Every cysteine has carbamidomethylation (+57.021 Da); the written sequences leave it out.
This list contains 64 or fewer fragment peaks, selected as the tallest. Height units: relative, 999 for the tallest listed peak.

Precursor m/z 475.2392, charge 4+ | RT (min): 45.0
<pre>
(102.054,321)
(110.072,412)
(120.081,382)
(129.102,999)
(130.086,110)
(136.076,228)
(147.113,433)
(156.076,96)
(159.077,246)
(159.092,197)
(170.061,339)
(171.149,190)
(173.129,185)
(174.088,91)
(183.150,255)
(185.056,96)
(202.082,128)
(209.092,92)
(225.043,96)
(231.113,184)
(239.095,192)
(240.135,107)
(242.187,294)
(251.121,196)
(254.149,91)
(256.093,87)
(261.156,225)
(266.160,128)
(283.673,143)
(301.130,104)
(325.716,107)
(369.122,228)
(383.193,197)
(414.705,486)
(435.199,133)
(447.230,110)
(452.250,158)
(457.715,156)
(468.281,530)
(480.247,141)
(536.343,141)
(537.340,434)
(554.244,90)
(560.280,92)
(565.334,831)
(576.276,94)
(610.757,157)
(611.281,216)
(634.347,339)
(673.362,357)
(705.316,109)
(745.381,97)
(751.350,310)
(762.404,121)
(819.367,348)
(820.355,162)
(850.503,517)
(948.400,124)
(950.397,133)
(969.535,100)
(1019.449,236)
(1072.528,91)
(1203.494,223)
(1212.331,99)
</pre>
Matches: {"LKEPPINSAENEEYHK": "secure"}
PTMs: none
Matched intensity: 45%
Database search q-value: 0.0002
Protein match: MIP05510p (CG12973, Q9VP43)
Precursor neutral mass: 1896.928 Da
Order not shown by the fragments: L1-K2, E3-P4, N7-S8, Y14-H15
Identified fragments:
102.054 → immonium E
110.072 → immonium H
129.102 → y1-H2O
130.086 → y1-NH3
136.076 → immonium Y
147.113 → y1
242.187 → b2
266.160 → y2-H2O
447.230 → y3
452.250 → KEPP internal
468.281 → b4
537.340 → a5
565.334 → b5
576.276 → y4
610.757 → y10 2+
705.316 → y5
819.367 → y6
820.355 → y14-NH3 2+
948.400 → y7
1019.449 → y8
1203.494 → y10-NH3

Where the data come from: The biological source of the sample is Drosophila melanogaster. Sample details: strain: w1118; material: sperm from seminal vesicles; time: 7 days old; medium: cornmeal medium. Digestion: trypsin. The mass spectrometer used for acquisition was Q Exactive.